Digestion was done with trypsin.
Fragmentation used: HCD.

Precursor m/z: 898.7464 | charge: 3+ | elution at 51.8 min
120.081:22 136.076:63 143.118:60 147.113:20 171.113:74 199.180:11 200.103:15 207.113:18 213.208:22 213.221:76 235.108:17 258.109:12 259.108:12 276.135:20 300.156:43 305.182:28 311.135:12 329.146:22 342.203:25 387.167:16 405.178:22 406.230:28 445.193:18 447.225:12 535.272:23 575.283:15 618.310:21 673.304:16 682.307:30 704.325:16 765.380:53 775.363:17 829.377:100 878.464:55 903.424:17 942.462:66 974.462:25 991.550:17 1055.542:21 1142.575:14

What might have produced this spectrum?
AVEFQEAQAYADDNSLLFM[+15.9949]ETSAK
Conf.: 99%
Close rivals: none close

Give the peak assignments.
imm F 120.081; imm Y 136.076; a2 143.118; y1 147.113; b2 171.113; int(AQ) 200.103; int(AY-CO) 207.113; int(AY) 235.108; int(QE) 258.109; int(FQ) 276.135; b3 300.156; y3 305.182; int(QEA-H2O) 311.135; int(QEA) 329.146; int(EFQ-H2O) 387.167; int(EFQ) 405.178; y4 406.230; b4 447.225; y5 535.272; b5 575.283; y6-CH4SO 618.310; y6 682.307; b6 704.325; y7-CH4SO 765.380; b7 775.363; y7 829.377; y8-CH4SO 878.464; b8 903.424; y8 942.462; b9 974.462; y9-CH4SO 991.550; y9 1055.542; y10 1142.575

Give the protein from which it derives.
Ras-related protein Rab-5C (RAB5C, P51148, Homo sapiens), residues 143 to 166.

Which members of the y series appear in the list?
y1, y3, y4, y5, y6, y7, y8, y9 and y10.